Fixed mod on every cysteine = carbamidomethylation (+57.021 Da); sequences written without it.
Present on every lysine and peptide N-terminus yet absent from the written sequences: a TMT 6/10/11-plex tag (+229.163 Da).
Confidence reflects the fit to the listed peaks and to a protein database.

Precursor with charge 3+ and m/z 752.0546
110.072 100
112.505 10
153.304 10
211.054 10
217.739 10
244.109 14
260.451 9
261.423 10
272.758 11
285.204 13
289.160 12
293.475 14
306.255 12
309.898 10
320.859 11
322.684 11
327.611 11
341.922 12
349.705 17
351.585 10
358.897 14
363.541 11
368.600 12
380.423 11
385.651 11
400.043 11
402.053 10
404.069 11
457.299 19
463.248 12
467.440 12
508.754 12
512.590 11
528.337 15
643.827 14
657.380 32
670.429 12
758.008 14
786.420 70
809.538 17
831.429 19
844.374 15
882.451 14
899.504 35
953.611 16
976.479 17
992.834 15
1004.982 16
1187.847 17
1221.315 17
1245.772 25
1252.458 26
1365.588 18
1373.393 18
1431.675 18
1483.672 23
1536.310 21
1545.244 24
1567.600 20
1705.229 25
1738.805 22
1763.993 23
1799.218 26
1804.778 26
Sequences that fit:
  NLAEEIHELTEQLSEGGR - probable, 90%
Precursor mass error: -0.9 ppm; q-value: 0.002
Fragment matches: 110.072 -> immonium H | 289.160 -> y(3) | 457.299 -> b(2) | 528.337 -> b(3) | 657.380 -> b(4) | 786.420 -> b(5) | 899.504 -> b(6) | 976.479 -> y(9)

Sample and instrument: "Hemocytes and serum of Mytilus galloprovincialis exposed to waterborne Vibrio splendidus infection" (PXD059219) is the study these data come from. Sample from Mytilus galloprovincialis. Hemolymph pools centrifuged into hemocytes and serum; urea/thiourea/CHAPS lysis, acetone precipitation, TCEP/IAA, trypsin digestion; TMT-10plex labelling (5 control, 5 infected), high-pH reversed-phase fractionation into 8 fractions; nanoLC-MS/MS on LTQ-Orbitrap Elite. The peptides come from proteins digested with trypsin. Measurements were performed with LTQ Orbitrap Elite as the instrument.